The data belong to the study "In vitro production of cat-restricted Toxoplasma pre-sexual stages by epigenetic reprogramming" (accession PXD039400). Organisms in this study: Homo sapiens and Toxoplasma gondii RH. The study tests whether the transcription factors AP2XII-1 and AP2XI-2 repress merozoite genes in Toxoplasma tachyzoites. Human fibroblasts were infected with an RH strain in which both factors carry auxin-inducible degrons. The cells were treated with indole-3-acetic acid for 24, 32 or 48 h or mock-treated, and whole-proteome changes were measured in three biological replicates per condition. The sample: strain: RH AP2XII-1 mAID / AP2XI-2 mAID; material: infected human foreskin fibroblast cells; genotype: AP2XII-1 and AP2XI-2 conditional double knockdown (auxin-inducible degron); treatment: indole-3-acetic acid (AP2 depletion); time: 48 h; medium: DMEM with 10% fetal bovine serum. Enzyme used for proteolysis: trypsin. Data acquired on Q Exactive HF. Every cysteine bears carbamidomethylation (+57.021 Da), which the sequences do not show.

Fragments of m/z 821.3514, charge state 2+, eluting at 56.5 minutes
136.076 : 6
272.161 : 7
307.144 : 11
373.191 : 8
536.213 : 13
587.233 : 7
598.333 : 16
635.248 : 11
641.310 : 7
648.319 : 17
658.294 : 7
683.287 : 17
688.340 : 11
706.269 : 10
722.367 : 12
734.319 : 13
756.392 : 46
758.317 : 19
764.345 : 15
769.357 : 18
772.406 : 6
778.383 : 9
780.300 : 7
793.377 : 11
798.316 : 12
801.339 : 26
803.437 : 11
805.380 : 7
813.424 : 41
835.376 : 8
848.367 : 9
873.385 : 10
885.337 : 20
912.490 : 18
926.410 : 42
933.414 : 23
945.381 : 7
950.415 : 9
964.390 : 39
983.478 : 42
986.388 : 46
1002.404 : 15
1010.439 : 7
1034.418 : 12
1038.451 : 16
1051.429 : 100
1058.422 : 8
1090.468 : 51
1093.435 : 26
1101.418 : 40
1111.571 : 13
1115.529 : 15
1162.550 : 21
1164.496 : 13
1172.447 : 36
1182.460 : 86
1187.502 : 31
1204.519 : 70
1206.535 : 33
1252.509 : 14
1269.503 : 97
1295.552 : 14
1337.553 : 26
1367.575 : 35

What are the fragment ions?
m/z 307.144: y2
m/z 536.213: y4
m/z 683.287: y5
m/z 798.316: y6
m/z 885.337: y7
m/z 986.388: y8
m/z 1101.418: y9
m/z 1172.447: y10
m/z 1269.503: y11
m/z 635.248: y11²⁺
m/z 373.191: b3
m/z 780.300: y6-H2O
m/z 706.269: y12-H2O²⁺
m/z 587.233: int(PADTSD)

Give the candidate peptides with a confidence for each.
  LVCPADTSDFNDCK (firm)